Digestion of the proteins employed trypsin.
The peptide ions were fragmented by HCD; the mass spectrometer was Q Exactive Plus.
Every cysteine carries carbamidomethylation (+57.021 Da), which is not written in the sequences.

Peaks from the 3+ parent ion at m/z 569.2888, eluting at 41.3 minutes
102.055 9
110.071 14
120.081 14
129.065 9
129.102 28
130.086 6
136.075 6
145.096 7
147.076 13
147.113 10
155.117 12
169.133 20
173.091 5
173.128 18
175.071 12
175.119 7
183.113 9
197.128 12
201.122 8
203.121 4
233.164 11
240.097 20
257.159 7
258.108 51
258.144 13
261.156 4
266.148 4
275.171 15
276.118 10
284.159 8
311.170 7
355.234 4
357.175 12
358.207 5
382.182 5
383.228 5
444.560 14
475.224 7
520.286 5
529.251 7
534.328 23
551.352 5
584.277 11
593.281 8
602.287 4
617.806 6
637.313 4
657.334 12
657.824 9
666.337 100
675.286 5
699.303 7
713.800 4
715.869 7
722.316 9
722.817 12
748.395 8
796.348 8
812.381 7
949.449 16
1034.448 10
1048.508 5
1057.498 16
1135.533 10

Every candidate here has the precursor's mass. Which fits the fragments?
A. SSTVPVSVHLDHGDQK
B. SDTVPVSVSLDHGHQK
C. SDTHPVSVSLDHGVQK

The answer is A, SSTVPVSVHLDHGDQK.

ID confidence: almost certain, 99%
Annotated peaks: 147.113 y1 +K | 275.171 y2 +Q | 584.277 y5 +HGD | 699.303 y6 +D | 812.381 y7 +L | 949.449 y8 +H | 475.224 y8 2+ | 1048.508 y9 +V | 1135.533 y10 +S | 617.806 y11 2+ +V | 666.337 y12 2+ +P | 715.869 y13 2+ +V | 175.071 b2 +SS | 276.118 b3 +T | 129.102 y1-H2O | 130.086 y1-NH3 | 257.159 y2-H2O | 258.144 y2-NH3 | 657.334 y12-H2O 2+ | 657.824 y12-NH3 2+ | 258.108 b3-H2O | 357.175 b4-H2O | 147.076 a2 | 169.133 internal-VP-CO | 173.128 internal-TV-CO | 183.113 internal-TV-H2O | 197.128 internal-VP | 201.122 internal-TV | 266.148 internal-PVS-H2O | 284.159 internal-PVS | 383.228 internal-VPVS | 520.286 internal-PVSVH | 110.071 imm H